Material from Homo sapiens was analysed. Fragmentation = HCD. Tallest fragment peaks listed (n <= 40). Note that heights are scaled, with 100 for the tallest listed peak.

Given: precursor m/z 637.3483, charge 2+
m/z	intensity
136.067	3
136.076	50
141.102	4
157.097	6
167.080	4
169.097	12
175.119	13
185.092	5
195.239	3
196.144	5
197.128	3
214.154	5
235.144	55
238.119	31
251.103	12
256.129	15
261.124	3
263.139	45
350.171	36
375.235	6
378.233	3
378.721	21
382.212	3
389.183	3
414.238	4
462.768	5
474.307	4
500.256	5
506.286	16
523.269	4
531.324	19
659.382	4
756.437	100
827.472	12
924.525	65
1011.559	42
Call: VYSPAPQGVTVR
Probability correct: 99%
Modifications: none | Share of listed intensity explained: 94% | Bond coverage: 9 of 11 | Source protein: Tubby-related protein 3 (TULP3, O75386) | Position in protein: 192-203 | Taxon: Homo sapiens | Precursor neutral mass: 1272.682 Da | Stretches of unproven order: V1-Y2, T10-V11
Annotation:
* 136.076 = Imm-Y
* 141.102 = internal PA-CO
* 157.097 = internal GV
* 167.080 = internal SP-H2O
* 169.097 = internal PA
* 175.119 = y1
* 185.092 = internal SP
* 235.144 = a2
* 238.119 = internal SPA-H2O
* 251.103 = internal YS
* 256.129 = internal SPA
* 263.139 = b2
* 350.171 = b3
* 375.235 = y3
* 378.721 = y7^2
* 414.238 = y8^2
* 462.768 = y9^2
* 474.307 = y4
* 500.256 = b5-H2O
* 506.286 = y10^2
* 531.324 = y5
* 659.382 = y6
* 756.437 = y7
* 827.472 = y8
* 924.525 = y9
* 1011.559 = y10